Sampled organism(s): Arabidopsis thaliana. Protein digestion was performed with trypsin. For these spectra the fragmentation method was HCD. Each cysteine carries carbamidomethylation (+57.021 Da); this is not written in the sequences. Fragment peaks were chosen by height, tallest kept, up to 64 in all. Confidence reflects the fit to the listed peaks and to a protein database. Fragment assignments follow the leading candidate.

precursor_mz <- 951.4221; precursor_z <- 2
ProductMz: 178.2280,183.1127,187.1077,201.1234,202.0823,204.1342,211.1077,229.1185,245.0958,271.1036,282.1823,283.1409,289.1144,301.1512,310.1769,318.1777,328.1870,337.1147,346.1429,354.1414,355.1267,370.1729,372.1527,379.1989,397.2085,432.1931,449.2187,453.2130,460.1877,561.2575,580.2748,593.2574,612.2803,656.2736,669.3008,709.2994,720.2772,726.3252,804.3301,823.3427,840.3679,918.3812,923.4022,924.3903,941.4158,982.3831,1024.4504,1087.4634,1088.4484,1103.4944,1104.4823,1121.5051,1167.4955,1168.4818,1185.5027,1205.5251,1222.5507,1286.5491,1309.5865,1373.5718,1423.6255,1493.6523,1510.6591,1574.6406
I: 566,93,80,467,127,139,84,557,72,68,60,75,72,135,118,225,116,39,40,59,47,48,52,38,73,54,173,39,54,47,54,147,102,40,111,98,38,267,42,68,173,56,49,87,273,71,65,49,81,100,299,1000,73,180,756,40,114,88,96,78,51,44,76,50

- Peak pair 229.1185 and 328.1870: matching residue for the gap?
  The separation is 99.0685, consistent with valine (V) at residue mass 99.0684.

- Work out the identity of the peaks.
  y2 +GK: 204.13
y3 +N: 318.18
y4 +M: 449.22
y5 +Y: 612.28
y6 +G: 669.30
y7 +G: 726.33
y8 +N: 840.37
y9 +T: 941.42
y10 +M(+15.99): 1088.45
y11 +P: 1185.50
y11^2: 593.26
y12 +T: 1286.55
y13 +S: 1373.57
b2 +EV: 229.12
b3 +V: 328.19
y2-17: 187.11
y3-17: 301.15
y4-17: 432.19
y7-17: 709.30
y8-17: 823.34
y9-18: 923.40
y9-17: 924.39
y10-64: 1024.45
y11-64: 1121.51
y11-18: 1167.50
y11-17: 1168.48
y11-64^2: 561.26
y12-64: 1222.55
y13-64: 1309.59
y14-64: 1423.63
y15-64: 1510.66
b2-18: 211.11
b3-18: 310.18
b4-18: 397.21
a2: 201.12
internal-SN: 202.08
internal-PM(+15.99): 245.10
internal-SNS-18: 271.10
internal-SNS: 289.11
internal-TPM(+15.99): 346.14
internal-PM(+15.99)TN: 460.19

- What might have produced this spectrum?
  EVVSNSTPM(+15.99)TNGGYMNGK (0.99)

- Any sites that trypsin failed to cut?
  No.

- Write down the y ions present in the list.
  y2, y3, y4, y5, y6, y7, y8, y9, y10, y11, y12 and y13.

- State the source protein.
  Biotin carboxyl carrier protein of acetyl-CoA carboxylase 2, chloroplastic (BCCP2, Q9LLC1), residues 58 to 75; it is shared, with other genes numbering 1.

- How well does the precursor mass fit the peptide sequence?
  The theoretical value, m/z 951.4220, yields a relative error of +0.1 ppm.